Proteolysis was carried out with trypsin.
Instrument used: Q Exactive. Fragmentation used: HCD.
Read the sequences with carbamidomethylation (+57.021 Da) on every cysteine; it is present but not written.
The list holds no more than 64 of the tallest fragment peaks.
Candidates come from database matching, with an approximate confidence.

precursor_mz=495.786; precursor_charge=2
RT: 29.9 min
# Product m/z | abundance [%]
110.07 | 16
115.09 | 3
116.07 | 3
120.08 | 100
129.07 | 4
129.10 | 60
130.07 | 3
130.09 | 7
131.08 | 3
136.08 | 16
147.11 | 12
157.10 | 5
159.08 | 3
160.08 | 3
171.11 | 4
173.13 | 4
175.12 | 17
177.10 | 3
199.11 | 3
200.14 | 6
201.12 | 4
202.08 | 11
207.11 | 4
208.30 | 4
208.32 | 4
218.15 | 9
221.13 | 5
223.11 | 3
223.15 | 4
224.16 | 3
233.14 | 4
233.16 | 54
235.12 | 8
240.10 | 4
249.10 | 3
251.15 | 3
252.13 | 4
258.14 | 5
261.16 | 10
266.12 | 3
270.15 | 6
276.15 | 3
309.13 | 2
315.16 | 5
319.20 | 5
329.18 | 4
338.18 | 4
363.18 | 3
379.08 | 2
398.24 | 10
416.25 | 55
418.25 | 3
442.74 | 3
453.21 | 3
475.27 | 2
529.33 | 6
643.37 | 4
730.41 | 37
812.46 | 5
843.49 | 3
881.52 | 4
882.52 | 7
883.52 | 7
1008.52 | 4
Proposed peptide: FLSNIPTAK
Match confidence: almost certain, 99%
Modified residues: none; Theoretical neutral mass: 989.5546 Da; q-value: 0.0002; Precursor neutral mass: 989.557 Da
Peak assignments:
- 147.11: y1 +K
- 218.15: y2 +A
- 319.20: y3 +T
- 416.25: y4 +P
- 529.33: y5 +I
- 643.37: y6 +N
- 730.41: y7 +S
- 843.49: y8 +L
- 261.16: b2 +FL
- 129.10: y1-H2O
- 130.09: y1-NH3
- 200.14: y2-H2O
- 201.12: y2-NH3
- 398.24: y4-H2O
- 233.16: a2
- 171.11: PT-CO internal
- 199.11: PT internal
- 202.08: SN internal
- 252.13: PTA-H2O internal
- 270.15: PTA internal
- 315.16: LSN internal
- 120.08: F immonium